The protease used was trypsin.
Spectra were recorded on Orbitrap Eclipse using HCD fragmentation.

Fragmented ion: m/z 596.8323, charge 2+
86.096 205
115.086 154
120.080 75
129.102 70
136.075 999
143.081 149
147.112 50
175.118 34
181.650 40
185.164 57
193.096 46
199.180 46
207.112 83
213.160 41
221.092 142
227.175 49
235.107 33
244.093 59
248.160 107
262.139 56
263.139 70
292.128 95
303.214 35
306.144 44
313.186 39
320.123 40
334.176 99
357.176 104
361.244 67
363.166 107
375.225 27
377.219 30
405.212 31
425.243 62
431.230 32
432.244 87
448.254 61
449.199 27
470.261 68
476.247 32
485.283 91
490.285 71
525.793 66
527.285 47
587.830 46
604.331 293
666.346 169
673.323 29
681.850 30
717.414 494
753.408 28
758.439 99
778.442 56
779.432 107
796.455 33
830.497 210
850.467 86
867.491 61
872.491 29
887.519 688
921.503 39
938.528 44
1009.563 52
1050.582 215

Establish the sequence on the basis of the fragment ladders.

The precursor at m/z 596.8323, charge 2+, has a neutral mass of 1191.650 Da.

y ions, from the C-terminus, starting at water plus a proton (19.018):
y1 147.112: +128.094 = K
y2 248.160: +101.048 = T
y3 361.244: +113.084 = L/I
y4 490.285: +129.041 = E
y5 604.331: +114.046 = N
y6 717.414: +113.083 = L/I
y7 830.497: +113.083 = L/I
y8 887.519: +57.022 = G
y9 1050.582: +163.063 = Y
Subtracting the last y ion from MH+: 142.08 = possibly A + A

Start at 1.007 (a proton) and follow the b series from the N-terminus:
b2 143.081: +142.074 = possibly A + A
b3 306.144: +163.063 = Y
b4 363.166: +57.022 = G
b5 476.247: +113.081 = L/I

Combined: <142.074>YGLLNELTK. These steps give only the mass of each gap. L stands for leucine or isoleucine, which have the same mass.

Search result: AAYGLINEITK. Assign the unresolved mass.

Gap 142.074 -> AA (142.074)
Calculated mass 1191.650 Da; observed 1191.650 Da.

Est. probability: 99%
Annotation:
147.11,y1 +K
248.16,y2 +T
361.24,y3 +I
490.29,y4 +E
604.33,y5 +N
717.41,y6 +I
830.50,y7 +L
887.52,y8 +G
1050.58,y9 +Y
525.79,y9 2+
143.08,b2 +AA
306.14,b3 +Y
363.17,b4 +G
476.25,b5 +L
129.10,y1-H2O
115.09,a2
448.25,a5
587.83,parent-H2O 2+
193.10,internal-YG-CO
199.18,internal-LI-CO
207.11,internal-AY-CO
221.09,internal-YG
227.18,internal-LI
235.11,internal-AY
244.09,internal-NE
292.13,internal-AYG
334.18,internal-YGL
357.18,internal-INE
405.21,internal-AYGL
470.26,internal-LINE
86.10,L/I immonium
136.08,Y immonium